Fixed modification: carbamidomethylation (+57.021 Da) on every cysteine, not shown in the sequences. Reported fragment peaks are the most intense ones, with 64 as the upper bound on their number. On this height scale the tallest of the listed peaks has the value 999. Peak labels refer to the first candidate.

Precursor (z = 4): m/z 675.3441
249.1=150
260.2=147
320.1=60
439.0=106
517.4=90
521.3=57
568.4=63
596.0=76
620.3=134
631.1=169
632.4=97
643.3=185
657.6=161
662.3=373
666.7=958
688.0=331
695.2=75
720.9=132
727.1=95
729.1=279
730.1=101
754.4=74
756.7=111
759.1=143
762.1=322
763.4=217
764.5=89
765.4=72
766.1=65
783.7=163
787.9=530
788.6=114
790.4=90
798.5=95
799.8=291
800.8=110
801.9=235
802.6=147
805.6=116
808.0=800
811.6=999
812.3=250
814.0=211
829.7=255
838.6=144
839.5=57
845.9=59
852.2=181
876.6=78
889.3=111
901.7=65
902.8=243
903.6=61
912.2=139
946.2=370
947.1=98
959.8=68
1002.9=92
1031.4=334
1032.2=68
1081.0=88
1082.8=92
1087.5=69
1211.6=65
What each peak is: [(260.2, "y2"), (517.4, "y4"), (763.4, "y6"), (876.6, "y7"), (439.0, "y7²⁺"), (662.3, "y12²⁺"), (727.1, "y13²⁺"), (783.7, "y14²⁺"), (852.2, "y15²⁺"), (568.4, "y15³⁺"), (946.2, "y17²⁺"), (631.1, "y17³⁺"), (1002.9, "y18²⁺"), (1031.4, "y19²⁺"), (688.0, "y19³⁺"), (1081.0, "y20²⁺"), (720.9, "y20³⁺"), (759.1, "y21³⁺"), (787.9, "y22³⁺"), (811.6, "y23³⁺"), (695.2, "b7"), (838.6, "b17²⁺"), (912.2, "b18²⁺"), (814.0, "b23³⁺"), (249.1, "b2-H2O"), (320.1, "b3-H2O"), (521.3, "b5-H2O"), (620.3, "b6-H2O"), (790.4, "b8-H2O"), (902.8, "y16²⁺ or b18-H2O²⁺"), (764.5, "y6 isotope")]
Ranking: {"EHASNVGISTHLETAAGFLMDKEIK": "99%"}
Modifications: none | Elemental formula: C117H188N32O39S | Precursor error: +1.5 ppm | Share of listed intensity explained: 52% | Species: Staphylococcus aureus | Observed mass: 2697.347 Da | Order taken from the database: E1-H2, S9-T10, T14-G17, M20-D21, K22-E23, I24-K25

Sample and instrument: The sample was taken from Staphylococcus aureus subsp. aureus str. Newman. Enzyme: trypsin. Ions fragmented via CID. MS2 resolution: low (0.5 m/z tolerance).